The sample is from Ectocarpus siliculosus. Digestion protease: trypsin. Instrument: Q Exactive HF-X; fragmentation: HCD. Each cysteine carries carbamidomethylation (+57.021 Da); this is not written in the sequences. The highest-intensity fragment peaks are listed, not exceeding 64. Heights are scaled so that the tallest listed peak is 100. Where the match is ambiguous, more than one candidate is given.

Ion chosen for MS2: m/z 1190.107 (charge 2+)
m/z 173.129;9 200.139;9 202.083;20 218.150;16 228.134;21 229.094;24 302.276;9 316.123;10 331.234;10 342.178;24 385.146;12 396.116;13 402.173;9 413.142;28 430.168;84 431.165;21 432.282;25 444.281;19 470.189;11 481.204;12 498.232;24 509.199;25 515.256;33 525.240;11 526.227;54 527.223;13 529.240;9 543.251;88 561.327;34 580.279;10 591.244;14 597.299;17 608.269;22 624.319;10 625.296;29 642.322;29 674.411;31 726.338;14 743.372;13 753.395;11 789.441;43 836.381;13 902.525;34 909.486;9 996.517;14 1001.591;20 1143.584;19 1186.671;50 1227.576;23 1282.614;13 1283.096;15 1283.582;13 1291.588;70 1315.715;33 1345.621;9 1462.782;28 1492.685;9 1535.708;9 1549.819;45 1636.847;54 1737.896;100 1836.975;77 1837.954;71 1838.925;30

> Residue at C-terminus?
K (lysine).

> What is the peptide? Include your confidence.
1. SNNNIVTSSFEGQVIDIQ(deam)TLAK (0.99)

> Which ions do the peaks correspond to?
218.150	y2
331.234	y3
432.282	y4
561.327	y5
674.411	y6
789.441	y7
902.525	y8
1001.591	y9
1186.671	y11
1315.715	y12
1462.782	y13
1549.819	y14
1636.847	y15
1737.896	y16
1836.975	y17
202.083	b2
316.123	b3
430.168	b4
543.251	b5
642.322	b6
743.372	b7
200.139	y2-H2O
413.142	b4-NH3
525.240	b5-H2O
526.227	b5-NH3
624.319	b6-H2O
625.296	b6-NH3
726.338	b7-NH3
402.173	a4
515.256	a5
228.134	internal NI
229.094	internal NN
342.178	internal NNI

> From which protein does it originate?
Cytochrome f (petA, D1J7B1), residues 197 to 218.

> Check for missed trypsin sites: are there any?
There are none.

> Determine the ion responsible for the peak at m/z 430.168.
The ion b4 accounts for m/z 430.168: the first 4 residues (SNNN), charge 1+.

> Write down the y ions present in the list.
y2, y3, y4, y5, y6, y7, y8, y9, y11, y12, y13, y14, y15, y16 and y17.